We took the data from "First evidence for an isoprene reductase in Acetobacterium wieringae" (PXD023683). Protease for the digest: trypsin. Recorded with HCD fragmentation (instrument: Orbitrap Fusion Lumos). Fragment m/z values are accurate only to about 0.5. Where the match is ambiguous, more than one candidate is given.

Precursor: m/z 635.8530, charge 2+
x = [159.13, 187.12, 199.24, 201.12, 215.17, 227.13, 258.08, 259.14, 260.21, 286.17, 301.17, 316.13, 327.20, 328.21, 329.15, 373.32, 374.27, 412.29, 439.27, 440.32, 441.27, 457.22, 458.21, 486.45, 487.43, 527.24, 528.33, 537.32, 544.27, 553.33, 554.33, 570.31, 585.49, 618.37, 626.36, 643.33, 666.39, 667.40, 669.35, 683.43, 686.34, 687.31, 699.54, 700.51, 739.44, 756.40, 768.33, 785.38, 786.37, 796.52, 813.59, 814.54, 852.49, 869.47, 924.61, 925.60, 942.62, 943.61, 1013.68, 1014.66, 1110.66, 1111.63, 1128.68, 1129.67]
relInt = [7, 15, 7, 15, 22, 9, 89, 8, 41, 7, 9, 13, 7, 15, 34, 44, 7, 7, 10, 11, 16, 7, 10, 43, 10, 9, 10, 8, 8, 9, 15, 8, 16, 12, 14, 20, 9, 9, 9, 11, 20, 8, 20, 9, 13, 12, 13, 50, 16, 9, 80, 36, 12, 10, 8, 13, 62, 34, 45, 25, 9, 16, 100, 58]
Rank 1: [Carbamyl]-VDAENNVLLIK
Match confidence: 80%
Annotated peaks: 258.08 b2, 260.21 y2, 301.17 a3, 329.15 b3, 373.32 y3, 374.27 y3 iso1, 440.32 b4-H2O, 458.21 b4, 486.45 y4, 487.43 y4 iso1, 544.27 a5, 554.33 b5-H2O, 585.49 y5, 669.35 b6-NH3, 686.34 b6, 687.31 b6 iso1, 699.54 y6, 700.51 y6 iso1, 768.33 b7-NH3, 785.38 b7, 786.37 b7 iso1, 796.52 y7-NH3, 813.59 y7, 814.54 y7 iso1, 924.61 y8-H2O, 925.60 y8-NH3, 942.62 y8, 943.61 y8 iso1, 1013.68 y9, 1014.66 y9 iso1, 1110.66 y10-H2O, 1111.63 y10-NH3, 1128.68 y10, 1129.67 y10 iso1